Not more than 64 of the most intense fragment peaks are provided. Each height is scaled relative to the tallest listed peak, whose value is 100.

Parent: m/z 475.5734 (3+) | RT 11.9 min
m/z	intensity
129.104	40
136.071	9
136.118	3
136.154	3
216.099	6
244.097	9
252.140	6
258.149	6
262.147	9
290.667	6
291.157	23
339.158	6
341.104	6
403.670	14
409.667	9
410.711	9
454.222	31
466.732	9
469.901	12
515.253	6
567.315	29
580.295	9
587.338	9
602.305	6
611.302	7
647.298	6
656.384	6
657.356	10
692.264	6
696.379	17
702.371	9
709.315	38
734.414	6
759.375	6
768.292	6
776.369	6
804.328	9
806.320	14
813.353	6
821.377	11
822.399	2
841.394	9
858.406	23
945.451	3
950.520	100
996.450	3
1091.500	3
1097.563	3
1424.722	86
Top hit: KRDNTNEIYSGK (90%)
Mods: none; Formula: C59H97N19O22; Calculated monoisotopic mass: 1423.7056 Da; Share of listed intensity explained: 43%; Bond coverage: 5 of 11; Residues whose order the peaks leave open: K1-N6, G11-K12
Assignments:
- 291.157: y3
- 454.222: y4
- 567.315: y5
- 696.379: y6
- 858.406: b7
- 611.302: b10++
- 129.104: y1-H2O
- 841.394: b7-NH3
- 602.305: b10-H2O++
- 469.901: precursor-NH3+++
- 1424.722: precursor

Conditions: Proteins were proteolysed with trypsin.